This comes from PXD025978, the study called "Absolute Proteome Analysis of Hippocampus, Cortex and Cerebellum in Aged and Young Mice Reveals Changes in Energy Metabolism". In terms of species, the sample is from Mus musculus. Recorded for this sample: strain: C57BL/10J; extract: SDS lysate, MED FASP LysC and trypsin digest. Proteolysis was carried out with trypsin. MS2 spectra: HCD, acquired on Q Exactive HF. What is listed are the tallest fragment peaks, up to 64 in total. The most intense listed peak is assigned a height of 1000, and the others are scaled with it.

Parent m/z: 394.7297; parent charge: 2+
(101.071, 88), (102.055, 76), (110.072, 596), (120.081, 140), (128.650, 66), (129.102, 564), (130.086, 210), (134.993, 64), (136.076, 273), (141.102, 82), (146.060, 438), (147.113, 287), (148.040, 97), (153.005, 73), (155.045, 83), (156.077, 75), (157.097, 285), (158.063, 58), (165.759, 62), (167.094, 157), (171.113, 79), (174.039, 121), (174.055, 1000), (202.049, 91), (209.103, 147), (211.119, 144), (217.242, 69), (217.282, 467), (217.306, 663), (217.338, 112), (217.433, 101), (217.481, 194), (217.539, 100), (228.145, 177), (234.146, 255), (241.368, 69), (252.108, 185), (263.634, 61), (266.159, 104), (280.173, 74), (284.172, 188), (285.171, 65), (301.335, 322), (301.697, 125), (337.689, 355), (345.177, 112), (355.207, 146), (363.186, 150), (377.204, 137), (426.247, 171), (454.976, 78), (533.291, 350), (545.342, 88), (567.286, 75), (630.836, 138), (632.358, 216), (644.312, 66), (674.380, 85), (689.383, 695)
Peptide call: VGVGLESK
Probability: 0.99
PTMs: none
Calculated monoisotopic mass: 787.4440 Da
Mass error: +1.1 ppm
Intensity explained: 28%
Cleavages seen: 6 of 7
Species: Mus musculus
Fragment annotation:
y7	689.383
a2	129.102
y5	533.291
y1	147.113
b2	157.097
y2	234.146
y6	632.358
y1-17	130.086
y3	363.186
y3-18	345.177
imm. E	102.055